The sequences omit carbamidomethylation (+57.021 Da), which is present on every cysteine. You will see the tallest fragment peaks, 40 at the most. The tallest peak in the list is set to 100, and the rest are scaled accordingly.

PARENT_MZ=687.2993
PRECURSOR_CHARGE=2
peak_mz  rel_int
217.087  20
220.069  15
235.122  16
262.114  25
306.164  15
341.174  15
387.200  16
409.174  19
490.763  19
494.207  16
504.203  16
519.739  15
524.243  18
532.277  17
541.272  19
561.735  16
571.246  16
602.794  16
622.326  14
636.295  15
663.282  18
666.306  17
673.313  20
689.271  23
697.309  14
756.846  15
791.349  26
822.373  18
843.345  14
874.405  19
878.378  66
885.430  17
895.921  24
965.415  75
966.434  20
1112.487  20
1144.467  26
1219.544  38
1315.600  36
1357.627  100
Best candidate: FNFSSQTEEER (near certain)
Elemental formula: C58H84N16O23; Monoisotopic mass: 1372.5895 Da; Explained intensity: 24%; Organism: Mus musculus; Measured neutral mass: 1372.584 Da
Assigned peaks:
262.114  b2
663.282  y5
791.349  y6
878.378  y7
965.415  y8
1112.487  y9

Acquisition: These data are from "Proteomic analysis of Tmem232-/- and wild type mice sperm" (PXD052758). Sample from Mus musculus. Sample conditions: material: sperm from caudal epididymis; time: 8 weeks old; multiplexed genotypes: Tmem232 knockout and wild type. Peptides were produced with trypsin as the protease. Acquisition instrument: timsTOF Pro. Peaks come from MaxQuant's processed lists, in which most multiply charged fragments are given as 1+.